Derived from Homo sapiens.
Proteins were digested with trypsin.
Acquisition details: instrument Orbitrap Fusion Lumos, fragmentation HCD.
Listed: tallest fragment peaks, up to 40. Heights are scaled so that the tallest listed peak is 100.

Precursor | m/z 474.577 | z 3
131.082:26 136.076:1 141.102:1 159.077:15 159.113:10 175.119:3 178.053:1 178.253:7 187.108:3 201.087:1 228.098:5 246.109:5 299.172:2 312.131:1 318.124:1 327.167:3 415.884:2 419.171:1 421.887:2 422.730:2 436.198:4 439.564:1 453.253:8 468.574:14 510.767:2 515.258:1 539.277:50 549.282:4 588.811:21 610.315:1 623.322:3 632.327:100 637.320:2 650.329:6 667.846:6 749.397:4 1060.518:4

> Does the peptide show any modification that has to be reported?
Yes, the peptide has carbamidomethylation on C12.

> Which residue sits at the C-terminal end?
Arginine (R)

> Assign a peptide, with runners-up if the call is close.
SASVGDRVTITC[+57.0215]R
Posterior probability: 99%

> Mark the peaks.
| m/z | ion |
|---|---|
| 131.082 | a2 |
| 159.077 | b2 |
| 159.113 | int. SV-CO |
| 175.119 | y1 |
| 187.108 | int. SV |
| 228.098 | b3-H2O |
| 246.109 | b3 |
| 318.124 | y2-NH3 |
| 327.167 | b4-H2O |
| 419.171 | y3-NH3 |
| 421.887 | y11³⁺ |
| 436.198 | y3 |
| 453.253 | y7²⁺ |
| 468.574 | parent-H2O³⁺ |
| 510.767 | y8²⁺ |
| 539.277 | y9²⁺ |
| 549.282 | y4 |
| 588.811 | y10²⁺ |
| 623.322 | y11-H2O²⁺ |
| 632.327 | y11²⁺ |
| 650.329 | y5 |
| 667.846 | y12²⁺ |
| 749.397 | y6 |
| 1060.518 | y9-NH3 |